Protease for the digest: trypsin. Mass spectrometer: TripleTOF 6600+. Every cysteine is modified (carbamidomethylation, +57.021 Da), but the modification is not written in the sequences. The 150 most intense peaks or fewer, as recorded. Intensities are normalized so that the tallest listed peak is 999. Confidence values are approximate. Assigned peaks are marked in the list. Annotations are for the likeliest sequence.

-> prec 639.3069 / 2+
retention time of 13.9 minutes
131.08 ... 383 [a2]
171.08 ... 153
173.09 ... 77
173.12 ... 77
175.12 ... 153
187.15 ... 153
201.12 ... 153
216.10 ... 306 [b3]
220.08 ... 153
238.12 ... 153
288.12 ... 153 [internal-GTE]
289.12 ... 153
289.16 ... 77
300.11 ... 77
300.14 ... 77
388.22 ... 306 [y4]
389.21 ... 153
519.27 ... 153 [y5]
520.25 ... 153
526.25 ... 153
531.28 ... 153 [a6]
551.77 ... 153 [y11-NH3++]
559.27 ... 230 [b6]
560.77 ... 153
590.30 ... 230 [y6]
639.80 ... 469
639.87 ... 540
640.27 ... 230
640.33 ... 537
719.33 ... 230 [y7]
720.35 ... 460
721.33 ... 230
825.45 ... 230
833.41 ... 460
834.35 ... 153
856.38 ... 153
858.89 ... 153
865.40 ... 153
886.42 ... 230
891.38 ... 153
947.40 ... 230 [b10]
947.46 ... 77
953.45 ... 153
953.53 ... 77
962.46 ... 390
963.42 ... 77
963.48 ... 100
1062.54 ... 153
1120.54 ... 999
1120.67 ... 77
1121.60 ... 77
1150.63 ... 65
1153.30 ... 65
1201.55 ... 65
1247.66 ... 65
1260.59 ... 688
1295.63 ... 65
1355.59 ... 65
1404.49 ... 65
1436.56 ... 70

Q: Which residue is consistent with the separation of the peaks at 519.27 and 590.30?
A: Measured gap 71.03 versus residue mass 71.04: a match to alanine (A).

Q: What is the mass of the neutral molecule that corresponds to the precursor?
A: A neutral mass of 1276.599 Da follows from (m/z − 1.00728) × 2.

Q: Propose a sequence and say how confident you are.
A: SAGTELEAMGPSK, high, 99%

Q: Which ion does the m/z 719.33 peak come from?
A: m/z 719.33 is identified as y7, representing the last 7 residues (EAMGPSK), charge 1+.

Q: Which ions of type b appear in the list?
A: b3, b6 and b10.

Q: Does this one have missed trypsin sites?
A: None were missed.

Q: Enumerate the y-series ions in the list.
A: y4, y5, y6 and y7.